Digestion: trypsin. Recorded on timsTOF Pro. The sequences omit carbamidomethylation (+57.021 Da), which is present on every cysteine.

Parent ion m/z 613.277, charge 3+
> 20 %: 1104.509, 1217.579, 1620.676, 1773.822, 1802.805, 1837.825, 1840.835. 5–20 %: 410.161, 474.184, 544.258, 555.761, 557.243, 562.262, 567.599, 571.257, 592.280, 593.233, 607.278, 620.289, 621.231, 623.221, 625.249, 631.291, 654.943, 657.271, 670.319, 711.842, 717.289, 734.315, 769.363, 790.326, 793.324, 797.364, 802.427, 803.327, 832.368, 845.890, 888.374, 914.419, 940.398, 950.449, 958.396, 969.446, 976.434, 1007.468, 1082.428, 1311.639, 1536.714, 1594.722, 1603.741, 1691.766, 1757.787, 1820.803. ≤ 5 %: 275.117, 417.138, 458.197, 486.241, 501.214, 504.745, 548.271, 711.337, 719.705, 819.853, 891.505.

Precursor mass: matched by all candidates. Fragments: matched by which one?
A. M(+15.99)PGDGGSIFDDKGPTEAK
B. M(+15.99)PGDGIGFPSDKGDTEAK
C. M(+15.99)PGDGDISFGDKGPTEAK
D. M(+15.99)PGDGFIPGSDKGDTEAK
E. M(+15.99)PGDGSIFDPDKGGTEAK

D, peptide M(+15.99)PGDGFIPGSDKGDTEAK.

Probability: 0.99
Fragment assignments:
417.138,b4
544.258,y11-NH3(2+)
593.233,a6
607.278,parent-H2O(3+)
620.289,y6
621.231,b6
670.319,b7-CH4SO
711.337,y14(2+)
734.315,b7
797.364,y16(2+)
845.890,y17(2+)
888.374,b9
950.449,y9
1007.468,y10
1104.509,y11
1217.579,y12
1536.714,y15
1620.676,b16
1837.825,parent